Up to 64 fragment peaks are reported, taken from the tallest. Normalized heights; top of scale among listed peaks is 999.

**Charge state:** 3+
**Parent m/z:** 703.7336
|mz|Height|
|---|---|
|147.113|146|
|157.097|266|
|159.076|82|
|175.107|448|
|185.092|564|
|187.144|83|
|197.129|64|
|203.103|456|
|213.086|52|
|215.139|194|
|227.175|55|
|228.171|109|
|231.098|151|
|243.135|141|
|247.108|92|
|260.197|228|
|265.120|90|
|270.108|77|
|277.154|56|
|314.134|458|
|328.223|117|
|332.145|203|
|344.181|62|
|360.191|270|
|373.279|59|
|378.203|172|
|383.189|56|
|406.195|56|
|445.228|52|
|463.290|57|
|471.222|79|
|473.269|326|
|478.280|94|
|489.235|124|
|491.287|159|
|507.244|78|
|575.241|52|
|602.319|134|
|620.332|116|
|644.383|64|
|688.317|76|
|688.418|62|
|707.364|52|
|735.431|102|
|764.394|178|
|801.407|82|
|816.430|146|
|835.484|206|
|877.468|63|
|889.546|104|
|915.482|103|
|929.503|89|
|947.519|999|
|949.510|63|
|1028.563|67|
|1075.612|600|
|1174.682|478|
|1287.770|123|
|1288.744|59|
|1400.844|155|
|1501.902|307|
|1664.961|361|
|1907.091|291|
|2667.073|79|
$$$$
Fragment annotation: y1 = 147.113, y2 = 260.197, y3 = 373.279, y3++ = 187.144, y6 = 735.431, y8 = 947.519, y9 = 1075.612, y10 = 1174.682, y11 = 1287.770, y11++ = 644.383, y12 = 1400.844, y13 = 1501.902, y14 = 1664.961, y16 = 1907.091, b2 = 203.103, b3 = 332.145, b4 = 445.228, y8-H2O = 929.503, b2-H2O = 185.092, b3-H2O = 314.134, a2 = 175.107, internal-TL-H2O = 197.129, internal-PD = 213.086, internal-TL = 215.139, internal-LI = 227.175, internal-VK = 228.171, internal-TE = 231.098, internal-EL = 243.135, internal-YT-H2O = 247.108, internal-YT = 265.120, internal-LY = 277.154, internal-TLI = 328.223, internal-TEL = 344.181, internal-LYT-H2O = 360.191, internal-LYT = 378.203, internal-ELY = 406.195, internal-LYTL = 491.287, internal-TELY = 507.244, internal-PDNTF = 575.241
Call: TTELYTLIVKPDNTFIIK (0.99)
PTMs: none
Elemental formula: C99H161N21O29
Monoisotopic mass: 2108.1769 Da
Mass error: +1.0 ppm
Bond coverage: 13 of 17
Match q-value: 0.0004
Measured neutral mass: 2108.179 Da
Order taken from the database: P11-D12, N13-F15

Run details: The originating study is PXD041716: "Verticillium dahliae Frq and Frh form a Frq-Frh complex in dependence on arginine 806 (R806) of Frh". The specimen is from Verticillium dahliae JR2. Sample details: strain: JR2; material: mycelium; medium: simulated xylem medium; time: 2 days; extract: GFP pull-down eluate. Cleavage enzyme: trypsin. The spectra were recorded on Q Exactive HF. The software merged each recognised isotope cluster into one peak at charge 1.